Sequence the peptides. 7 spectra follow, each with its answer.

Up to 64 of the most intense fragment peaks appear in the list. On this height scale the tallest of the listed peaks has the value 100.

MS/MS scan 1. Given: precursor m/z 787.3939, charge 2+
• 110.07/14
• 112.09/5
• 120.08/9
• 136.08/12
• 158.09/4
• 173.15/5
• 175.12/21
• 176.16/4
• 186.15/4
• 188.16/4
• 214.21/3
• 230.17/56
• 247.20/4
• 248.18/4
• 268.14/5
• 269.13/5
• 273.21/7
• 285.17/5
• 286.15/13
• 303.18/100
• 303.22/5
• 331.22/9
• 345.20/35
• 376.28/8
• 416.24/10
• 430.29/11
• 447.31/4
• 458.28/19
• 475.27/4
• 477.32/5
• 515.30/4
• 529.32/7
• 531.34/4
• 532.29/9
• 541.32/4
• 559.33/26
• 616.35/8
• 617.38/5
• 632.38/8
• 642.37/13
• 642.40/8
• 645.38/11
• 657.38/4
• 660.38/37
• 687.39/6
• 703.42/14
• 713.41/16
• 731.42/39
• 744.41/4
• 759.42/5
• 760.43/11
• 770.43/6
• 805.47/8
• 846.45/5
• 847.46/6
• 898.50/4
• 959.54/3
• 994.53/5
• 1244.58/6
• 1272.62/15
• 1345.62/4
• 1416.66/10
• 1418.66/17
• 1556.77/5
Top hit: [TMT6plex]-TGSGLNSFYDQR (confidence 99%)
Precursor mass error: -0.2 ppm | Neutral mass: 1572.773 Da
Peak identities: 303.18 (y(2)) | 230.17 (whole tag) | 175.12 (y(1)) | 286.15 (y(2)-NH3) | 136.08 (immonium Y) | 645.38 (b(5)) | 532.29 (b(4)) | 331.22 (b(1)) | 120.08 (immonium F) | 285.17 (y(2)-H2O) | 846.45 (b(7)) | 759.42 (b(6)) | 617.38 (a(5)) | 303.22 (a(1)) | 112.09 (immonium R-NH3) | 475.27 (b(3)) | 158.09 (y(1)-NH3)

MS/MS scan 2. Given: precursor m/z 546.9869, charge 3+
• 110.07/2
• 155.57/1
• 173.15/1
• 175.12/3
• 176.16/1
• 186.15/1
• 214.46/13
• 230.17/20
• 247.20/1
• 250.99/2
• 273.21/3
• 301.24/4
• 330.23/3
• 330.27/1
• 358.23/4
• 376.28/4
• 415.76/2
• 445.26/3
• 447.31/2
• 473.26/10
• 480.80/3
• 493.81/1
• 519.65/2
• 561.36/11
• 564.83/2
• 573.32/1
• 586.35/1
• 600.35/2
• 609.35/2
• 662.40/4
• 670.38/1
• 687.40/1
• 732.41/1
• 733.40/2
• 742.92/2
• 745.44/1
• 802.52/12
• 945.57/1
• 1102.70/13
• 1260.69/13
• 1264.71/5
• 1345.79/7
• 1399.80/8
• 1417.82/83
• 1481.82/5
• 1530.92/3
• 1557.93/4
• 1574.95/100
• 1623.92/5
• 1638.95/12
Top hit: [TMT6plex]-QDK[TMT6plex]M[Oxidation]TNAK[TMT6plex] (confidence 99%)
Precursor mass error: +0.6 ppm | Neutral mass: 1637.939 Da
Peak identities: 230.17 (whole tag) | 1102.70 (y(6)-CH4SO) | 802.52 (a(3)) | 1638.95 (precursor) | 561.36 (y(3)) | 473.26 (b(2)) | 1264.71 (y(7)-NH3) | 358.23 (b(1)) | 662.40 (y(4)) | 376.28 (y(1)) | 330.23 (a(1)) | 445.26 (a(2)) | 447.31 (y(2)) | 415.76 (b(3)^2) | 745.44 (y(5)-CH4SO)

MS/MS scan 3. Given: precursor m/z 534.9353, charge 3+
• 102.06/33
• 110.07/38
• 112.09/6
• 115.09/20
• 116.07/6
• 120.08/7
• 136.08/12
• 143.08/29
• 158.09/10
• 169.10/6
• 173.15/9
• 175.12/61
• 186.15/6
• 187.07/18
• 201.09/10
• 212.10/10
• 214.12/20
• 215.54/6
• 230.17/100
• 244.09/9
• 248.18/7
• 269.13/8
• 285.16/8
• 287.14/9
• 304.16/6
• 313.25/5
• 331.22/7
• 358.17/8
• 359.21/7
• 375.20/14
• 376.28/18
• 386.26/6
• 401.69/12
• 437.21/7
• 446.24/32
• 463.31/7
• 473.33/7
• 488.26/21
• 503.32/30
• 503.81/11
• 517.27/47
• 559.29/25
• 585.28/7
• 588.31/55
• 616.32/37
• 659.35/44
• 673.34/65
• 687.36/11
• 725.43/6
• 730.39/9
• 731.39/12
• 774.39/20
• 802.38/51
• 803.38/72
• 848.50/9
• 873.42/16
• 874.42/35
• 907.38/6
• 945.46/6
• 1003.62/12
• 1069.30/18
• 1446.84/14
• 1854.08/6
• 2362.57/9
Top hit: [TMT6plex]-EEAGGEAAAAAAAER (confidence 99%)
Precursor mass error: -0.5 ppm | Neutral mass: 1601.784 Da
Peak identities: 230.17 (whole tag) | 673.34 (b(5)) | 175.12 (y(1)) | 588.31 (y(6)) | 802.38 (b(6)) | 517.27 (y(5)) | 659.35 (y(7)) | 616.32 (b(4)) | 102.06 (immonium E) | 446.24 (y(4)) | 143.08 (int. AA) | 559.29 (b(3)) | 488.26 (b(2)) | 774.39 (a(6)) | 214.12 (int. AAA) | 115.09 (int. AA-CO) | 187.07 (int. GE) | 873.42 (b(7)) | 375.20 (y(3)) | 201.09 (int. EA) | 158.09 (y(1)-NH3) | 730.39 (y(8)) | 244.09 (int. GGE) | 287.14 (y(2)-NH3) | 285.16 (int. AAAA) | 358.17 (y(3)-NH3) | 331.22 (a(1)) | 359.21 (b(1)) | 112.09 (immonium R-NH3) | 304.16 (y(2))

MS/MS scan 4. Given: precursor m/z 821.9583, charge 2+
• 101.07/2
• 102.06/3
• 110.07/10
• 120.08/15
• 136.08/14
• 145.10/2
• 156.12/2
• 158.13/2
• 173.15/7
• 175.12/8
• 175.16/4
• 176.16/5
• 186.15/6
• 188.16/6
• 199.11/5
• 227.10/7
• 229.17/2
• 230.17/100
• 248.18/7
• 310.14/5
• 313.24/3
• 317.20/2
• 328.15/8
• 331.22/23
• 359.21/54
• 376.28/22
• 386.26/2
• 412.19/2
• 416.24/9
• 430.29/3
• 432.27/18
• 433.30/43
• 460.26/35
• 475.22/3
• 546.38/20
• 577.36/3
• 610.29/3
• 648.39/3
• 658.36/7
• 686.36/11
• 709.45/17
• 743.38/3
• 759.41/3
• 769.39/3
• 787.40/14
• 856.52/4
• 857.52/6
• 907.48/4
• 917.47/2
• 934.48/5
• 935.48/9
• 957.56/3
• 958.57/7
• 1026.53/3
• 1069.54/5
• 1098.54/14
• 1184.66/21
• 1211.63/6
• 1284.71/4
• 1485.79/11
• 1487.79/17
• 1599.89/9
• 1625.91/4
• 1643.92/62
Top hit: [TMT6plex]-ETPETFYIGK[TMT6plex] (confidence 99%)
Precursor mass error: +0.0 ppm | Neutral mass: 1641.902 Da
Peak identities: 230.17 (whole tag) | 359.21 (b(1)) | 433.30 (y(2)) | 460.26 (b(2)) | 331.22 (a(1)) | 376.28 (y(1)) | 546.38 (y(3)) | 432.27 (a(2)) | 709.45 (y(4)) | 120.08 (immonium F) | 136.08 (immonium Y) | 787.40 (b(5)) | 686.36 (b(4)) | 328.15 (int. TPE) | 658.36 (a(4)) | 227.10 (int. PE) | 934.48 (b(6)) | 310.14 (int. TPE-H2O) | 199.11 (int. TP) | 1284.71 (y(9)) | 856.52 (y(5)) | 475.22 (int. PETF) | 102.06 (immonium E) | 759.41 (a(5)) | 957.56 (y(6)) | 769.39 (b(5)-H2O) | 412.19 (int. TFY)

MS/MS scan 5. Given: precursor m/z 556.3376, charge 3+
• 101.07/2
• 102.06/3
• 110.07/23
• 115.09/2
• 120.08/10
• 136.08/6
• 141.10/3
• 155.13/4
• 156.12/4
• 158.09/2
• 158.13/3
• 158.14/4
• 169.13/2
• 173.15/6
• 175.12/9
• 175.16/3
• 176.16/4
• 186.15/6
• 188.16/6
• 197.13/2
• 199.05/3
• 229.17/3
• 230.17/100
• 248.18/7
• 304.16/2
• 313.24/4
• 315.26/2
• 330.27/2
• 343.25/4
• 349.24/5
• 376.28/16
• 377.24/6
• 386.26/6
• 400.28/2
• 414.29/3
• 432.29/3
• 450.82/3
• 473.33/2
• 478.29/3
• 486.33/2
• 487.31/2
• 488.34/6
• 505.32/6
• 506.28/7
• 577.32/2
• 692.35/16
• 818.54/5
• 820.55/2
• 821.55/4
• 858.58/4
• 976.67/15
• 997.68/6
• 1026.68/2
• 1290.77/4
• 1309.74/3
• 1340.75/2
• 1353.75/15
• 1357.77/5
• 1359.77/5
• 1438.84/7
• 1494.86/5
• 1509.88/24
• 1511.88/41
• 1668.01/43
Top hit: [TMT6plex]-FEADLK[TMT6plex]EK[TMT6plex] (confidence 99%)
Precursor mass error: -0.0 ppm | Neutral mass: 1665.991 Da
Peak identities: 230.17 (whole tag) | 692.35 (b(4)) | 376.28 (y(1)) | 120.08 (immonium F) | 506.28 (b(2)) | 488.34 (y(4)^2) | 505.32 (y(2)) | 377.24 (b(1)) | 349.24 (a(1)) | 1290.77 (y(7)) | 102.06 (immonium E) | 478.29 (a(2)) | 577.32 (b(3)) | 487.31 (y(2)-H2O)

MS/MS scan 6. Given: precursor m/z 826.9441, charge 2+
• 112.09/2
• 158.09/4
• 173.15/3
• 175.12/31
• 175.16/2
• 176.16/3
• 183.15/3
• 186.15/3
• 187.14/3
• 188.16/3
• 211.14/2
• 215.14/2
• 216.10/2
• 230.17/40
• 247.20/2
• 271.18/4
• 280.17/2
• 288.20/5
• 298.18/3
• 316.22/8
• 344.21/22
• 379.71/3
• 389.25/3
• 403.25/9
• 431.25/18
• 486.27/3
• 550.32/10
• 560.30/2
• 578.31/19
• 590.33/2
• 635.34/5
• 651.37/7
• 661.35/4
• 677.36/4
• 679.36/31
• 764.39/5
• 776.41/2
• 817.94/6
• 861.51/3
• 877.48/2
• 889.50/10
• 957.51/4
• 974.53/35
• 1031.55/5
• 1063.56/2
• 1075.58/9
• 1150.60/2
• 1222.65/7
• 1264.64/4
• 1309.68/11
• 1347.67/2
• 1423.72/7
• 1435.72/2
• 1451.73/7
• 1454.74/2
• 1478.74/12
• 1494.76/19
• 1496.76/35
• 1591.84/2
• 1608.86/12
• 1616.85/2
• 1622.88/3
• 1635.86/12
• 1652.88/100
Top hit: [TMT6plex]-NSFTPLSSSNTIR (confidence 99%)
Precursor mass error: +0.2 ppm | Neutral mass: 1651.874 Da
Peak identities: 1652.88 (precursor) | 230.17 (whole tag) | 974.53 (y(9)) | 679.36 (b(4)) | 175.12 (y(1)) | 344.21 (b(1)) | 578.31 (b(3)) | 431.25 (b(2)) | 1309.68 (y(12)) | 889.50 (b(6)) | 550.32 (a(3)) | 403.25 (a(2)) | 1075.58 (y(10)) | 316.22 (a(1)) | 1222.65 (y(11)) | 651.37 (a(4)) | 817.94 (precursor-H2O^2) | 764.39 (y(7)) | 288.20 (y(2)) | 1264.64 (b(10)) | 158.09 (y(1)-NH3) | 957.51 (y(9)-NH3) | 661.35 (b(4)-H2O) | 271.18 (y(2)-NH3) | 677.36 (y(6)) | 183.15 (int. PL-CO) | 298.18 (int. PLS) | 486.27 (y(4)-NH3) | 187.14 (int. TI-CO) | 389.25 (y(3)) | 861.51 (a(6)) | 776.41 (b(5)) | 211.14 (int. PL) | 590.33 (y(5)) | 280.17 (int. PLS-H2O) | 560.30 (b(3)-H2O) | 112.09 (immonium R-NH3) | 216.10 (int. NT) | 877.48 (y(8)) | 1063.56 (b(8)) | 1347.67 (b(11)-H2O) | 1150.60 (b(9)) | 215.14 (int. TI)

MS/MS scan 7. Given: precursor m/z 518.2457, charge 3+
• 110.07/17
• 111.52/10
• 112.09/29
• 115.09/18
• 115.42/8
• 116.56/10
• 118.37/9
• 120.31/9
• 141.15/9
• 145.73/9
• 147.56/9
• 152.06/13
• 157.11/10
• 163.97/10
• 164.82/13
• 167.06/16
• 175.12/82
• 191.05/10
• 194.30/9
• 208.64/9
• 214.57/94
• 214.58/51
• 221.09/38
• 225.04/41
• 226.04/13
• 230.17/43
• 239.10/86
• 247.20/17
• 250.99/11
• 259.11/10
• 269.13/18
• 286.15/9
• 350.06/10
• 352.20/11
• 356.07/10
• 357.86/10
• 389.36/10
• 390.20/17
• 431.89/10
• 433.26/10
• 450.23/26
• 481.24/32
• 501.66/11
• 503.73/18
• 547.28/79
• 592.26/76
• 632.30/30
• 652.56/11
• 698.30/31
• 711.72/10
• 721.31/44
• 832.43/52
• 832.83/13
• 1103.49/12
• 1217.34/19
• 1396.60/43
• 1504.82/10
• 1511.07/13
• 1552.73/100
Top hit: [TMT6plex]-C[Carbamidomethyl]SDEERPSTSR (confidence 99%)
Precursor mass error: +0.2 ppm | Neutral mass: 1551.715 Da
Peak identities: 1552.73 (precursor) | 175.12 (y(1)) | 547.28 (y(5)) | 592.26 (b(3)) | 832.43 (y(7)) | 721.31 (b(4)) | 230.17 (whole tag) | 481.24 (y(8)^2) | 112.09 (immonium R-NH3) | 450.23 (y(4)) | 503.73 (b(6)^2) | 390.20 (b(1)) | 352.20 (y(6)^2) | 157.11 (y(1)-H2O)

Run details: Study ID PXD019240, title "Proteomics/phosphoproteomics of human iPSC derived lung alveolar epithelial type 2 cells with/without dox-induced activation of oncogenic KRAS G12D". The sample was prepared from Homo sapiens. Digestion enzyme: trypsin. The instrument in this experiment was Q Exactive HF-X. Processing: isotope clusters collapsed and converted to charge 1; other peaks left as measured.